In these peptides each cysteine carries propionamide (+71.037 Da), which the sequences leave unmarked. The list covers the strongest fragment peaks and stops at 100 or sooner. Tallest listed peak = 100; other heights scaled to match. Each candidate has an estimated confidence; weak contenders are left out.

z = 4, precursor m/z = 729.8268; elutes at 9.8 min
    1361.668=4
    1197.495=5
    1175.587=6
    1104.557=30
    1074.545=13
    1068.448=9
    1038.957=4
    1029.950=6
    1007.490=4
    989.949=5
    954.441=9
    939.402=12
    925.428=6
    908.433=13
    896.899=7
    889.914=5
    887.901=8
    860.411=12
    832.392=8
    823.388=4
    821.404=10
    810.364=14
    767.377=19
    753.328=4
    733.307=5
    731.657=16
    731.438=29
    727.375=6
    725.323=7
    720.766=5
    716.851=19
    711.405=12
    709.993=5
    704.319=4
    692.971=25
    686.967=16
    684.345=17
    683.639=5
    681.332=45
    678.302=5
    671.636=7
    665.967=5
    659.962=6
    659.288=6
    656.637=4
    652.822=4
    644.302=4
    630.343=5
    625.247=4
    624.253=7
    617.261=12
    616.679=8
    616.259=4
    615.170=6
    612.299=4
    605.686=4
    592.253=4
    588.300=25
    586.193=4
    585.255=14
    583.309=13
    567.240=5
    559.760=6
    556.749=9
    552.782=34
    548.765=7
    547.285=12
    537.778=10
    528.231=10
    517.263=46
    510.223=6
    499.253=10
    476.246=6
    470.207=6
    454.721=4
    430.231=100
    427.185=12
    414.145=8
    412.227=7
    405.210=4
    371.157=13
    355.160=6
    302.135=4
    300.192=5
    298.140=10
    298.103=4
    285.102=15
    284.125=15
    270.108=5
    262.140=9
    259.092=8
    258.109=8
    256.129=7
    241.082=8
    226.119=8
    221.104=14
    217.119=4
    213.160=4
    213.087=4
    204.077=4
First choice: PAEETGPQEEEGETAGEAPVSHHAATER, 0.99
Mods: none
Elemental formula: C119H182N36O50
Calculated mass: 2915.2806 Da
Error: -0.8 ppm
Matched intensity: 40%
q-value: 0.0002
From protein: Spectrin beta chain, erythrocytic (SPTB, P11277)
Protein positions: 2085-2112
Protein's organism: Homo sapiens
Order not fixed by the main ion series: P1-E3, P7-Q8, G12-E13, P19-V20, T26-R28
Assignments: {"405.210": "y3", "476.246": "y4", "547.285": "y5", "684.345": "y6", "821.404": "y7", "908.433": "y8", "454.721": "y8^2+", "1104.557": "y10", "552.782": "y10^2+", "1175.587": "y11", "588.300": "y11^2+", "652.822": "y12^2+", "1361.668": "y13", "681.332": "y13^2+", "716.851": "y14^2+", "767.377": "y15^2+", "860.411": "y17^2+", "659.962": "y19^3+", "298.140": "b3", "427.185": "b4", "528.231": "b5", "585.255": "b6", "810.364": "b8", "939.402": "b9", "1068.448": "b10", "1197.495": "b11", "644.302": "y12-17^2+", "823.388": "y16-17^2+", "510.223": "b5-18", "567.240": "b6-18", "725.323": "precursor-18^4+", "256.129": "int(TGP)", "258.109": "int(AGE)", "284.125": "int(ETA-18)", "302.135": "int(ETA)", "355.160": "int(PQE)"}

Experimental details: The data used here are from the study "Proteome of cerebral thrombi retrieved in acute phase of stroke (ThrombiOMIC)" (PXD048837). Sample: Homo sapiens. Sample conditions: material: cerebral thrombus; clinical group: acute ischemic stroke with large vessel occlusion; treatment: mechanical thrombectomy; extract: gel portion 130-40 kDa, in-gel tryptic digest. The digesting enzyme was trypsin. The mass spectrometer used was Q Exactive, with HCD as the fragmentation method.